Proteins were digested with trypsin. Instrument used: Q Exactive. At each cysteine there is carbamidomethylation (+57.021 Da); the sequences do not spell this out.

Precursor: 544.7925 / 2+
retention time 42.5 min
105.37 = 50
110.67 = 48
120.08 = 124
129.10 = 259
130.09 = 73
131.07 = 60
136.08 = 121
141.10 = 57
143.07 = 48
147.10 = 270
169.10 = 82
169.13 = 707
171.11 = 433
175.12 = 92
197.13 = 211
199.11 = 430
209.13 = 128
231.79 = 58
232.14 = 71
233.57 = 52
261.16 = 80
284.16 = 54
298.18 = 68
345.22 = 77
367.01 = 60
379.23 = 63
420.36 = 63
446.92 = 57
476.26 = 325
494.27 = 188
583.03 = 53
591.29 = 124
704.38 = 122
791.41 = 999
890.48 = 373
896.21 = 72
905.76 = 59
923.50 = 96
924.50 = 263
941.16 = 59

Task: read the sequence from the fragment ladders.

The precursor's neutral mass is 1087.570 Da, given m/z 544.7925 and charge 2+.

y series | from C-terminus | start H2O + H+ (19.018):
y1 175.12: +156.10 = R
y2 232.14: +57.02 = G
y3 345.22: +113.08 = L/I
y4 476.26: +131.04 = M
y5 591.29: +115.03 = D
y6 704.38: +113.09 = L/I
y7 791.41: +87.03 = S
y8 890.48: +99.07 = V
Step from the final y ion to the whole peptide (MH+): 198.10 = a gap (could be P + T, in either order)

The b-ion series, read from the N-terminus, with a start of 1.007 (one proton):
b2 199.11: +198.10 = a gap (could be P + T, in either order)
b3 298.18: +99.07 = V

Result: (198.10 Da)VSLDMLGR, incomplete where a mass is shown. L is written for L/I.

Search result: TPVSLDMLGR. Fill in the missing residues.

The gap of 198.10 is TP, calculated 198.100.
Whole peptide: calculated 1087.570 Da, measured 1087.570.

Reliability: confident, 99%
Fragment ions: y_7 (791.41) | internal PV-CO (169.13) | a_2 (171.11) | b_2 (199.11) | y_8 (890.48) | y_4 (476.26) | internal PV (197.13) | y_9^2 (494.27) | y_5 (591.29) | y_6 (704.38) | y_1 (175.12) | y_3 (345.22) | y_2 (232.14) | b_3 (298.18) | internal PVS (284.16)